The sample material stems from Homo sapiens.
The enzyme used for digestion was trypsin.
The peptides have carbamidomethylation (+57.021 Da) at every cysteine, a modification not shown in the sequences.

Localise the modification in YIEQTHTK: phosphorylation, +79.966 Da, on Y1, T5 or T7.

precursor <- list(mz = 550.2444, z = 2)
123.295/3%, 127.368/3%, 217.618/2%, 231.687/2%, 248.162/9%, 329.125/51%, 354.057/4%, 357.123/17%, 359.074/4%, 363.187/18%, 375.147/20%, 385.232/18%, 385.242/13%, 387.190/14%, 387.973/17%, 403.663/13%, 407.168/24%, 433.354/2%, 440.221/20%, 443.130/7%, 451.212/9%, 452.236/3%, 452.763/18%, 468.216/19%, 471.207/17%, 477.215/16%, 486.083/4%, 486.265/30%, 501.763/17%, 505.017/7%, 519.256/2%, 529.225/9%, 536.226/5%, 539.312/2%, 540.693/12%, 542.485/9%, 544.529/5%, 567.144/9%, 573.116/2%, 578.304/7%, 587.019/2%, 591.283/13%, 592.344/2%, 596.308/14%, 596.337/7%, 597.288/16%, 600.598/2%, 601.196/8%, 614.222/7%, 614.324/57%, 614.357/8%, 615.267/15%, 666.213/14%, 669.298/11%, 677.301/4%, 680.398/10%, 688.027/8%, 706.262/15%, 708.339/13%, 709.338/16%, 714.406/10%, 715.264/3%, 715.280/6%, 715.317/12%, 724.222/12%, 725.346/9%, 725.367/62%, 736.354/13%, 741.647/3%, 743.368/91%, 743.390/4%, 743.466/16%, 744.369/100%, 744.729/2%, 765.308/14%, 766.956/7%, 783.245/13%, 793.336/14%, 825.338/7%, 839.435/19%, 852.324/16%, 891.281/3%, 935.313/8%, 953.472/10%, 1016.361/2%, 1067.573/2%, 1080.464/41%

The peptide is Y[Phospho]IEQTHTK, with the modification on Y1. The fragment evidence, y4 at 486.265, y5 at 614.324 and y6 at 743.368, agrees with Y1 but not with T5. Fits Y1, not T7: y4 at 486.265, y5 at 614.324 and y6 at 743.368.

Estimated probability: 99%
Fragment matches: [(248.162, "y2"), (486.265, "y4"), (614.324, "y5"), (743.368, "y6"), (357.123, "b2"), (614.222, "b4"), (715.264, "b5"), (852.324, "b6"), (596.308, "y5-18"), (597.288, "y5-17"), (725.367, "y6-18"), (363.187, "y6-18^2"), (839.435, "y7-17"), (329.125, "a2"), (468.216, "internal QTHT")]